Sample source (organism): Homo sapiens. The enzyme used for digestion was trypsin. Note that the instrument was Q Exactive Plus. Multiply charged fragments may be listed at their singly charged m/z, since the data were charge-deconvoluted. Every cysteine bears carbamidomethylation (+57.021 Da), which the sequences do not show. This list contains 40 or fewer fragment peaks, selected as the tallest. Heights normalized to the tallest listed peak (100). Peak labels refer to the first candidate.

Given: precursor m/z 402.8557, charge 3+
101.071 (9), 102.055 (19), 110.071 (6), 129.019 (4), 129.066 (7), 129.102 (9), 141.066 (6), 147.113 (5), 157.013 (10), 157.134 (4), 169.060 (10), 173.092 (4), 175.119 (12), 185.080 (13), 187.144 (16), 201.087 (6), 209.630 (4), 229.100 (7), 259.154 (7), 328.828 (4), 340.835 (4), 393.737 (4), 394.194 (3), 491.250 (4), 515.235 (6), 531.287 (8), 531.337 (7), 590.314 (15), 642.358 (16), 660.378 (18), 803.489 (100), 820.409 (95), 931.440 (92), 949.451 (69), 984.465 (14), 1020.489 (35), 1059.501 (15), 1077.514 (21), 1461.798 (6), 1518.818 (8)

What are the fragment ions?
101.071 = int GA-CO, 102.055 = a1, 129.066 = int GA, 169.060 = b2-H2O, 173.092 = int AE-CO, 175.119 = y1, 201.087 = int AE, 209.630 = y3++, 340.835 = y8+++, 531.337 = y4, 660.378 = y5, 820.409 = y6, 931.440 = y7-H2O, 949.451 = y7, 1020.489 = y8, 1059.501 = y9-H2O, 1077.514 = y9

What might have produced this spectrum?
EGAECELSRR [0.99]